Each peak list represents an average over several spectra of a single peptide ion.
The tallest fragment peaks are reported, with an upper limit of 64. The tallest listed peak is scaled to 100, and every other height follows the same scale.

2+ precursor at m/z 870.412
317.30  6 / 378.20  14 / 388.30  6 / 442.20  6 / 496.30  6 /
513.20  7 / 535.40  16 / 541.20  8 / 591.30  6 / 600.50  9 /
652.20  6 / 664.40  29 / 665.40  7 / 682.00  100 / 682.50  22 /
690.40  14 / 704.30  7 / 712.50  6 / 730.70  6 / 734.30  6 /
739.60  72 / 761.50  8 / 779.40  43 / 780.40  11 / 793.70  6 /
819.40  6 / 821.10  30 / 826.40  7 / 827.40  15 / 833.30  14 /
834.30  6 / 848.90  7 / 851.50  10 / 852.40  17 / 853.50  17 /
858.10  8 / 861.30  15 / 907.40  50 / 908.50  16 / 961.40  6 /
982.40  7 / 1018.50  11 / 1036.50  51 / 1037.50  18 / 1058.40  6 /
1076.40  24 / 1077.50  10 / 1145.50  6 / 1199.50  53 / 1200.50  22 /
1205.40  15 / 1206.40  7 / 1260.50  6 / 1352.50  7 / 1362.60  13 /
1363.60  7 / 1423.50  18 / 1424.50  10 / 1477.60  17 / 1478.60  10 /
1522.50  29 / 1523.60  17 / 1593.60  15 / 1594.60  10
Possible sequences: {"VYDYYEKDEFAVAK": "confident"}
Explained intensity: 81%; Bonds covered: 13 of 13; Source protein: Alpha-2-macroglobulin (A2m, P06238); Taxon: Rattus norvegicus; Residues whose order the peaks leave open: none
Peak assignments:
317.30 y3
388.30 y4
535.40 y5
664.40 y6
779.40 y7
907.40 y8
1036.50 y9
1199.50 y10
600.50 y10 2+
1362.60 y11
682.00 y11 2+
1477.60 y12
739.60 y12 2+
821.10 y13 2+
378.20 b3
541.20 b4
704.30 b5
833.30 b6
961.40 b7
1076.40 b8
1205.40 b9
1352.50 b10
1423.50 b11
1522.50 b12
1593.60 b13
1018.50 y9-H2O
591.30 y10-H2O 2+
1058.40 b8-H2O
513.20 a4
861.30 parent-H2O 2+
665.40 y6 isotope
780.40 y7 isotope
834.30 b6 isotope
908.50 y8 isotope
1037.50 y9 isotope
1077.50 b8 isotope
1200.50 y10 isotope
1206.40 b9 isotope
1363.60 y11 isotope
1424.50 b11 isotope
1478.60 y12 isotope
1523.60 b12 isotope
1594.60 b13 isotope

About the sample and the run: The sample comes from Rattus norvegicus. Fragmented using CID. Fragments were measured at unit resolution, so match them within 0.5 m/z.